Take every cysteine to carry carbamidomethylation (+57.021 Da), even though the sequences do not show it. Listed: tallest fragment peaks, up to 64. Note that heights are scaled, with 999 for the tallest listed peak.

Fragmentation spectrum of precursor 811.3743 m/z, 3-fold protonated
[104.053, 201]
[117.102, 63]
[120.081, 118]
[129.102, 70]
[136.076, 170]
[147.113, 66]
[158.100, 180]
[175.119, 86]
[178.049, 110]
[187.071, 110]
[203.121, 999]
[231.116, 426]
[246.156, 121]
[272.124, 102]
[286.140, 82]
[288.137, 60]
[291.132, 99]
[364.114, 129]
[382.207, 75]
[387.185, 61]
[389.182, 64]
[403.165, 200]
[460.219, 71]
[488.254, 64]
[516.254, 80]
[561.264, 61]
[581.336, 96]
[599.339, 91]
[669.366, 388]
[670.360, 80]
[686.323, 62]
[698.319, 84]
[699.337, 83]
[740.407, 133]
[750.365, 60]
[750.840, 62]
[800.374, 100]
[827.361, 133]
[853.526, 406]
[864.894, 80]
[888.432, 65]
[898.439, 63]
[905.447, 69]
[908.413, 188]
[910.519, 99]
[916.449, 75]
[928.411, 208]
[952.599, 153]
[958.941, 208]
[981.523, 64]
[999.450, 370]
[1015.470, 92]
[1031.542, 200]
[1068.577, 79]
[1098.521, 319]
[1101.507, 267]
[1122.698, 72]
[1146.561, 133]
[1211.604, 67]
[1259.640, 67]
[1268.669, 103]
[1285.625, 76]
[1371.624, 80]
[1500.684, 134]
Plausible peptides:
#1 MVGDLTSEVECIVATEHDAEAR, probability 99%
Explained intensity: 57% | Bonds covered: 18 of 21 | Measured neutral mass: 2431.101 Da | Order not fixed by the main ion series: M1-V2, D18-E20
Assignments:
[104.053, 201] = immonium M
[117.102, 63] = unknown
[120.081, 118] = unknown
[129.102, 70] = unknown
[136.076, 170] = unknown
[147.113, 66] = unknown
[158.100, 180] = unknown
[175.119, 86] = y1
[178.049, 110] = unknown
[187.071, 110] = internal DA
[203.121, 999] = a2
[231.116, 426] = b2
[246.156, 121] = y2
[272.124, 102] = internal VGD
[286.140, 82] = internal GDL
[288.137, 60] = b3
[291.132, 99] = unknown
[364.114, 129] = unknown
[382.207, 75] = unknown
[387.185, 61] = internal GDLT
[389.182, 64] = unknown
[403.165, 200] = b4
[460.219, 71] = unknown
[488.254, 64] = a5
[516.254, 80] = b5
[561.264, 61] = y5
[581.336, 96] = unknown
[599.339, 91] = unknown
[669.366, 388] = unknown
[670.360, 80] = unknown
[686.323, 62] = y12^2
[698.319, 84] = y6
[699.337, 83] = unknown
[740.407, 133] = unknown
[750.365, 60] = unknown
[750.840, 62] = y13^2
[800.374, 100] = y14^2
[827.361, 133] = y7
[853.526, 406] = unknown
[864.894, 80] = y15^2
[888.432, 65] = unknown
[898.439, 63] = unknown
[905.447, 69] = unknown
[908.413, 188] = y16^2
[910.519, 99] = unknown
[916.449, 75] = unknown
[928.411, 208] = y8
[952.599, 153] = unknown
[958.941, 208] = y17^2
[981.523, 64] = unknown
[999.450, 370] = y9
[1015.470, 92] = y18^2
[1031.542, 200] = unknown
[1068.577, 79] = unknown
[1098.521, 319] = y10
[1101.507, 267] = y20^2
[1122.698, 72] = unknown
[1146.561, 133] = unknown
[1211.604, 67] = y11
[1259.640, 67] = unknown
[1268.669, 103] = unknown
[1285.625, 76] = unknown
[1371.624, 80] = y12
[1500.684, 134] = y13

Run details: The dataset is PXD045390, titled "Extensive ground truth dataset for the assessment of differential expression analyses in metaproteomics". Enzyme used for proteolysis: trypsin. Spectra were recorded on Orbitrap Exploris 480 using HCD fragmentation.